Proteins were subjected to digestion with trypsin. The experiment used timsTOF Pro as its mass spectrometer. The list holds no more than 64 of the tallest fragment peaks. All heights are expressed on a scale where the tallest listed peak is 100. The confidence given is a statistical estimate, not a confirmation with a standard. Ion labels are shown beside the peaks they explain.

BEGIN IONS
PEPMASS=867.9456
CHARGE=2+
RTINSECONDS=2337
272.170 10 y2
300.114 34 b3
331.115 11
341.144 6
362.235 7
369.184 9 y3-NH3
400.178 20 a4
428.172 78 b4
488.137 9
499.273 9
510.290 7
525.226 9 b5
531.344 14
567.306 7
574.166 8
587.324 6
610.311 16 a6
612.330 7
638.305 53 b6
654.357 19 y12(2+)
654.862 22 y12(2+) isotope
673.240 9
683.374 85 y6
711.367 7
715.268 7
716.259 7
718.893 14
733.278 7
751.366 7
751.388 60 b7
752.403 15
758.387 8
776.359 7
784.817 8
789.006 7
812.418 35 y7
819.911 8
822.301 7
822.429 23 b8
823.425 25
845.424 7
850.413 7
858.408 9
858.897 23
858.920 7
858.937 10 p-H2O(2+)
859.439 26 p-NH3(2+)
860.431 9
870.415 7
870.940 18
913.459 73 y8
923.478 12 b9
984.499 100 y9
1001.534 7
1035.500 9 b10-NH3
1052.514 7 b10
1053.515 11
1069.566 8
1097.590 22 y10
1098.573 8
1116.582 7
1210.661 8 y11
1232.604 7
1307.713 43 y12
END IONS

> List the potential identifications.
- PSDQPLLATEPSLNPR, high, 99%

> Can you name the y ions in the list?
y2, y6, y7, y8, y9, y10, y11 and y12.

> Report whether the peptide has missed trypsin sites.
There are none.

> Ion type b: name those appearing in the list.
b3, b4, b5, b6, b7, b8, b9 and b10.